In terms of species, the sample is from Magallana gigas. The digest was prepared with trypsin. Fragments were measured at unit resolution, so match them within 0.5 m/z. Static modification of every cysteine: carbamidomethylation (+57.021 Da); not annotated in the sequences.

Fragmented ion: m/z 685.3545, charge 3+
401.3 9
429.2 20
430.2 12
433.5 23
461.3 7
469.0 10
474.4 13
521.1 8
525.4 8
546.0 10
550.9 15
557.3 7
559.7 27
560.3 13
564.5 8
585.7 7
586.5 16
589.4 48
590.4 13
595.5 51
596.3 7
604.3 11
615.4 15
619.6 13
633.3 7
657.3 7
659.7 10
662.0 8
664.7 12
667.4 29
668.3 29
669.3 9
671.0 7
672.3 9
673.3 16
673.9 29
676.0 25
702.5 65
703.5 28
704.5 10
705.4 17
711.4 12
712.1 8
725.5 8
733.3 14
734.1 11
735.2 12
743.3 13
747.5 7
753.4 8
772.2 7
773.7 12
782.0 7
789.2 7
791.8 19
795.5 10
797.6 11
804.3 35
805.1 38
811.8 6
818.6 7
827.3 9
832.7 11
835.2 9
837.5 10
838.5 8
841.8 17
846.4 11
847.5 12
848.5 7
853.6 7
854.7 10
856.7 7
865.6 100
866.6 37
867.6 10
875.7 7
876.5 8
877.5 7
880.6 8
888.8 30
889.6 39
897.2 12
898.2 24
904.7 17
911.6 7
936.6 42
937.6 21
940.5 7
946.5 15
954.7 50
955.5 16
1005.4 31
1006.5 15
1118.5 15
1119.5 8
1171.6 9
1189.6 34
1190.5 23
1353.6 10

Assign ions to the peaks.
b4-H2O = 429.2 | y7^2+ = 433.5 | y8^2+ = 469.0 | y4 = 474.4 | y9^2+ = 525.4 | y5 = 589.4 | y5 M+1 = 590.4 | b10^2+ = 595.5 | b5-H2O = 615.4 | b5 = 633.3 | y6 = 702.5 | y6 M+1 = 703.5 | y12^2+ = 711.4 | b12^2+ = 733.3 | b13-H2O^2+ = 782.0 | y13^2+ = 804.3 | y7 = 865.6 | y7 M+1 = 866.6 | b7 = 876.5 | y15-H2O^2+ = 880.6 | y15^2+ = 889.6 | b15^2+ = 898.2 | y8 = 936.6 | y8 M+1 = 937.6 | b16^2+ = 954.7 | b8 = 1005.4 | b8 M+1 = 1006.5 | b9 = 1118.5 | b9 M+1 = 1119.5 | b10 = 1189.6 | b10 M+1 = 1190.5

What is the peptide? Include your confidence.
EFGLWDQELAYIDTLLK [secure]

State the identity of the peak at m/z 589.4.
m/z 589.4 corresponds to y5, i.e. the last 5 residues (DTLLK), charge 1+.